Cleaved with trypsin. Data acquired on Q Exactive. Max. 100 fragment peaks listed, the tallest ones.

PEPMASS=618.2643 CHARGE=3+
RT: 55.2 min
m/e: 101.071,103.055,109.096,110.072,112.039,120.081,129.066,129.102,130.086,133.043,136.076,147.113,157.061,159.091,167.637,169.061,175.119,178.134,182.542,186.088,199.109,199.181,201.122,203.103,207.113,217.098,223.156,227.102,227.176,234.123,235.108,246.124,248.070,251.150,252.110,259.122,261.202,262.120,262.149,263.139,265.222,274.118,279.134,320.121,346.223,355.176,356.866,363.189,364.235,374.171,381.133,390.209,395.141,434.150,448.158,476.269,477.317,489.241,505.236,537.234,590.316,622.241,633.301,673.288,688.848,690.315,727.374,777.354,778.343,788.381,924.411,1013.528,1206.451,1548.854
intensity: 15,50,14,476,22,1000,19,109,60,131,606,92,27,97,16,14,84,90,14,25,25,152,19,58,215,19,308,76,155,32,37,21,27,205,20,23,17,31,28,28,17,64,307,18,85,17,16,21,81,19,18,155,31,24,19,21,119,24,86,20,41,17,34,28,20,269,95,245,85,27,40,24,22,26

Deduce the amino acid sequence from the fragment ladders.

Neutral precursor mass: 1851.771 Da, from m/z 618.2643 at charge 3+.

y series, reading in from the C-terminus, initial value water plus a proton (19.018):
y1 175.119: +156.101 = R
y2 262.149: +87.030 = S
y3 390.209: +128.060 = Q
y4 505.236: +115.027 = D
y5 633.301: +128.065 = Q
y6 690.315: +57.014 = G
y7 777.354: +87.039 = S
y8 924.411: +147.057 = F
Delta (MH+ - last y): 928.37 = a stretch that the mass alone does not identify

The b ladder begins at 1.007 (a proton) and is read from the N-terminus:
b2 235.108: +234.101 = possibly A + Y, or F + S, or H + P
b3 395.141: +160.033 = C(+57.02)

Joining the ladders at b 395.141 and y 924.411: 534.23 = a stretch that the mass alone does not identify

Result: <234.101>C(+57.02)<534.23>FSGQDQSR, incomplete where a mass is shown.

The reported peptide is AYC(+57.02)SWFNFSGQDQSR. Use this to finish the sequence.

234.101 = AY (calculated 234.100)
534.23 = SWFN (calculated 534.223)
Peptide mass: 1851.763 Da (calculated).

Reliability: 99%
Marked peaks: 101.071 (Imm-Q), 120.081 (Imm-F), 133.043 (Imm-C(cam)), 136.076 (Imm-Y), 159.091 (Imm-W), 175.119 (y1), 186.088 (int(GQ)), 207.113 (a2), 217.098 (b2-H2O), 234.123 (int(FN-CO)), 235.108 (b2), 246.124 (int(SW-CO)), 248.070 (int(C(+57.02)S)), 262.120 (int(FN)), 262.149 (y2), 274.118 (int(SW)), 390.209 (y3), 395.141 (b3), 434.150 (int(C(+57.02)SW)), 505.236 (y4), 633.301 (y5), 673.288 (y6-NH3), 690.315 (y6), 777.354 (y7), 924.411 (y8)